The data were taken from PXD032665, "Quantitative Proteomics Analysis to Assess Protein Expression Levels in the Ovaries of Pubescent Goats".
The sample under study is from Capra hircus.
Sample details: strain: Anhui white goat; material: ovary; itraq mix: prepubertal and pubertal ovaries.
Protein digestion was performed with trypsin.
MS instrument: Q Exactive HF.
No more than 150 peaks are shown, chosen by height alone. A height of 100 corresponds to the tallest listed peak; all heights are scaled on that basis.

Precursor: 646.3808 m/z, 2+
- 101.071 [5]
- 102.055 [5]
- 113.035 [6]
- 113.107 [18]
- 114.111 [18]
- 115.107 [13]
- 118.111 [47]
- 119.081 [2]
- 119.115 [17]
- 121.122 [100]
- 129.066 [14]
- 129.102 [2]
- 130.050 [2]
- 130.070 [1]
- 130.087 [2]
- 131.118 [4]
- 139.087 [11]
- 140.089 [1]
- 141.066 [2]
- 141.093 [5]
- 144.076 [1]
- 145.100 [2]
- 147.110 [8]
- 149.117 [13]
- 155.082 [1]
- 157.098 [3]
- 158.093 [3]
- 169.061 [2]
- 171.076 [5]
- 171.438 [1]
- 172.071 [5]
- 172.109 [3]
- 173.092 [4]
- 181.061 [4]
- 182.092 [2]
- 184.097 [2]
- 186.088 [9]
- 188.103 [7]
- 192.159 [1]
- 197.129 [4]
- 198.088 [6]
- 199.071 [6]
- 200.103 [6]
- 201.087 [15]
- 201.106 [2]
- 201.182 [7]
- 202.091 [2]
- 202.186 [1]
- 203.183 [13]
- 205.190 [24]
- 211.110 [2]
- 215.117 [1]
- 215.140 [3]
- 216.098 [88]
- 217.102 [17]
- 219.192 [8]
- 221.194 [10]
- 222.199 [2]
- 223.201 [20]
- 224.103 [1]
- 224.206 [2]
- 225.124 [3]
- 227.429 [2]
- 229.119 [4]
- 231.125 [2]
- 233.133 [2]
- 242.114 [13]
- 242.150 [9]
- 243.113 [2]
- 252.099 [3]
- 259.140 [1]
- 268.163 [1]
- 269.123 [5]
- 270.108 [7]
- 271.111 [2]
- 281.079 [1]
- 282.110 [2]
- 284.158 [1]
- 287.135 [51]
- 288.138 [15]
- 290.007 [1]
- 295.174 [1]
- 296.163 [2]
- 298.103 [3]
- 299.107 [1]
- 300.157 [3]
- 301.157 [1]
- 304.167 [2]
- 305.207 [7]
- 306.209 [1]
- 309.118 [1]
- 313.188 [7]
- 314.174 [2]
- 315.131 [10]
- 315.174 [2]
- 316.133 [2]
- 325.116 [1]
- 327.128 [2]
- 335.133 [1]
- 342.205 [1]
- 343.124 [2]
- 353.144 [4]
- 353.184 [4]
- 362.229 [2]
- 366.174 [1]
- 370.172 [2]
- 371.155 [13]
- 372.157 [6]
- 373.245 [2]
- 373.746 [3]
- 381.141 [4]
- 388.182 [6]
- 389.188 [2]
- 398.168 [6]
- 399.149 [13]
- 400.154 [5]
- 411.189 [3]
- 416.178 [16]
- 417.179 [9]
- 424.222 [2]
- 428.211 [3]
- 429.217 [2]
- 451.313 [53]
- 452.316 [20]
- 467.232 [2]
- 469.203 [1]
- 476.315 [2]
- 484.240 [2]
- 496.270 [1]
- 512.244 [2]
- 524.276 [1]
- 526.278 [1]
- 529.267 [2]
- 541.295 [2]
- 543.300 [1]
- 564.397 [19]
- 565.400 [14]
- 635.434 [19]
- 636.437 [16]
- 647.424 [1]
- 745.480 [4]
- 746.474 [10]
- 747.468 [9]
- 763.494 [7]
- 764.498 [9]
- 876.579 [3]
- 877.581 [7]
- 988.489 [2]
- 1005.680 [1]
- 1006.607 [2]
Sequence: TNAEIQAIK(+304.21) - firm
Bonds covered: 7 of 8
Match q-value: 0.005
Stretches of unproven order: T1-N2
Peak identities: immonium Q at 101.07, immonium E at 102.06, tag reporter at 113.11, tag reporter at 114.11, tag reporter at 115.11, tag reporter at 118.11, tag reporter at 119.12, tag reporter at 121.12, int(NA-CO) at 158.09, int(QA-CO) at 172.11, int(AE-CO) at 173.09, int(NA) at 186.09, a2 at 188.10, b2-H2O at 198.09, b2-NH3 at 199.07, int(QA) at 200.10, int(AE) at 201.09, int(QA) M+1 at 201.11, int(AE) M+1 at 202.09, b2 at 216.10, b2 M+1 at 217.10, int(IQ) at 242.15, a3 at 259.14, b3-H2O at 269.12, b3-NH3 at 270.11, b3-NH3 M+1 at 271.11, b3 at 287.14, b3 M+1 at 288.14, int(IQA) at 313.19, int(NAE) at 315.13, int(NAE) M+1 at 316.13, y4-NH3²⁺ at 373.75, a4 at 388.18, a4 M+1 at 389.19, b4-H2O at 398.17, b4-NH3 at 399.15, b4-NH3 M+1 at 400.15, b4 at 416.18, b4 M+1 at 417.18, int(NAEI) at 428.21, int(NAEI) M+1 at 429.22, y1 at 451.31, y1 M+1 at 452.32, b5-NH3 at 512.24, b5 at 529.27, y2 at 564.40, y2 M+1 at 565.40, y3 at 635.43, y3 M+1 at 636.44, y4-H2O at 745.48, y4-NH3 at 746.47, y4 at 763.49, y5 at 876.58